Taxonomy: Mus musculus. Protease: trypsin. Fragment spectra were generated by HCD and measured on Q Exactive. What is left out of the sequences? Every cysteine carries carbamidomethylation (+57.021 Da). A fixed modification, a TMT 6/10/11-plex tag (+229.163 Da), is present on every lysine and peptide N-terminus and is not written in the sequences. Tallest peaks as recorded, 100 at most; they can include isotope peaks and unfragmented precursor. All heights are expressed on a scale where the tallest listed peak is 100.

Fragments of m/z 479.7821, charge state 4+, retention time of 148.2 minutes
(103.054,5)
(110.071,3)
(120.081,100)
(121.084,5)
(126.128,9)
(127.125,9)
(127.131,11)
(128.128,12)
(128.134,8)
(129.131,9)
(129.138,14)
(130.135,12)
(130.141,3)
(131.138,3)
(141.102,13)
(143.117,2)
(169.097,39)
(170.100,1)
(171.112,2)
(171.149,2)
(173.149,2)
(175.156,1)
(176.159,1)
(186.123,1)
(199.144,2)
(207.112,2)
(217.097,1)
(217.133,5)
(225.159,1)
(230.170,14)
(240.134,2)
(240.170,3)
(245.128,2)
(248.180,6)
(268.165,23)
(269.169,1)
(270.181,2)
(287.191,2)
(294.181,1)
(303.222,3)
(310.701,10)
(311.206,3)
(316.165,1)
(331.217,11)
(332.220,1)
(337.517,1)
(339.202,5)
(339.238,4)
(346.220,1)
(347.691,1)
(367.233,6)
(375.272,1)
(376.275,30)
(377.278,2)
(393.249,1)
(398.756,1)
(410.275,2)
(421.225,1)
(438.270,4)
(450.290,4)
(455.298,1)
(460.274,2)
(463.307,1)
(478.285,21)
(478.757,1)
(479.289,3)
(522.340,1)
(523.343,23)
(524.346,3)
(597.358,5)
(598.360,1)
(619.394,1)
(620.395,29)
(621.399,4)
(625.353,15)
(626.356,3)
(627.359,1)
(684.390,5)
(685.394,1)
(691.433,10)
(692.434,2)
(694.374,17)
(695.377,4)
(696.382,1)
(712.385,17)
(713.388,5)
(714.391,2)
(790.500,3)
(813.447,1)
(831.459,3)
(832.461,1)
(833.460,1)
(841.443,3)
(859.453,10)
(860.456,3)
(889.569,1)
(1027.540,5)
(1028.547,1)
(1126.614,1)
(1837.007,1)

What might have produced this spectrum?
TFFSFPAVVAPFK
Conf.: 0.99

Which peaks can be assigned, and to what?
  120.081 imm. F
  121.084 imm. F 13C
  126.128 tag reporter
  127.125 tag reporter
  127.131 tag reporter
  128.128 tag reporter
  128.134 tag reporter
  129.131 tag reporter
  129.138 tag reporter
  130.135 tag reporter
  130.141 tag reporter
  131.138 tag reporter
  141.102 int PA-CO
  143.117 int AV-CO
  169.097 int PA
  170.100 int PA 13C
  171.112 int AV
  171.149 int VV-CO
  199.144 int VV
  217.133 int FP-CO
  230.170 cleaved tag
  245.128 int FP
  268.165 int PAV
  269.169 int PAV 13C
  270.181 int AVV
  303.222 a1
  310.701 y3++
  311.206 y3++ 13C
  316.165 int FPA
  331.217 b1
  332.220 b1 13C
  346.220 y4++
  367.233 int PAVV
  376.275 y1
  377.278 y1 13C
  438.270 int PAVVA
  450.290 a2
  460.274 b2-H2O
  523.343 y2
  524.346 y2 13C
  597.358 a3
  598.360 a3 13C
  620.395 y3
  621.399 y3 13C
  625.353 b3
  626.356 b3 13C
  627.359 b3 13C2
  684.390 a4
  685.394 a4 13C
  691.433 y4
  692.434 y4 13C
  694.374 b4-H2O
  695.377 b4-H2O 13C
  696.382 b4-H2O 13C2
  712.385 b4
  713.388 b4 13C
  714.391 b4 13C2
  790.500 y5
  831.459 a5
  832.461 a5 13C
  833.460 a5 13C2
  841.443 b5-H2O
  859.453 b5
  860.456 b5 13C
  889.569 y6
  1027.540 b7
  1028.547 b7 13C
  1126.614 b8

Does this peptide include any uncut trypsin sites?
No site was missed.

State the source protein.
Glycine--tRNA ligase (Gars1, Q9CZD3), residues 593 to 605.